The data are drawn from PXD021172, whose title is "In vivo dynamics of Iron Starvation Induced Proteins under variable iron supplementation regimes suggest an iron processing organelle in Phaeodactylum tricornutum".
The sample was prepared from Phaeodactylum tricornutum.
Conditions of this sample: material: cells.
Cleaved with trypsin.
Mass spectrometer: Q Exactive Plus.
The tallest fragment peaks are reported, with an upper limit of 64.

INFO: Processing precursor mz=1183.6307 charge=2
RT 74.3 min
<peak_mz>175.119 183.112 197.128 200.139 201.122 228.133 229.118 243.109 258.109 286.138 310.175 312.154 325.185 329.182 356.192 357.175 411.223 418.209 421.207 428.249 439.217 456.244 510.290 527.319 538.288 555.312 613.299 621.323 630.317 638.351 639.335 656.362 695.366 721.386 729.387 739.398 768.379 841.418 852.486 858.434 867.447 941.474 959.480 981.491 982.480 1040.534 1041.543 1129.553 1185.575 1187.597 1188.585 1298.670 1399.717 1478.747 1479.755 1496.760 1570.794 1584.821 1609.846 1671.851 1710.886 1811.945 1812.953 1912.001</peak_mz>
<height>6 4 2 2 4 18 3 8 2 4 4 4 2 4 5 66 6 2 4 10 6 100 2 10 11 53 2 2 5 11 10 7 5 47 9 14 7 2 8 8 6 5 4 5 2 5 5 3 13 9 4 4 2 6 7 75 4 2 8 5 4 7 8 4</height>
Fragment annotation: 183.112 is internal VT-H2O, 200.139 is a2, 201.122 is internal VT, 228.133 is b2, 229.118 is internal EV, 286.138 is internal GEV, 310.175 is y2, 329.182 is a3, 357.175 is b3, 418.209 is internal GFNV, 421.207 is y3-H2O, 428.249 is a4, 439.217 is y3, 456.244 is b4, 527.319 is a5, 538.288 is y4, 555.312 is b5, 621.323 is y5-H2O, 638.351 is b6-H2O, 639.335 is y5, 656.362 is b6, 739.398 is b7-H2O, 768.379 is y6, 852.486 is b8-H2O, 867.447 is y7, 981.491 is y8, 1185.575 is y10, 1298.670 is y11, 1399.717 is y12, 1478.747 is y13-H2O, 1479.755 is y13-NH3, 1496.760 is y13, 1609.846 is y14, 1710.886 is y15, 1811.945 is y16, 1812.953 is y16 13C
Leading candidate: [Carbamidomethyl]-LGEVVTTIPTIGFNVETVEYK, probability 75%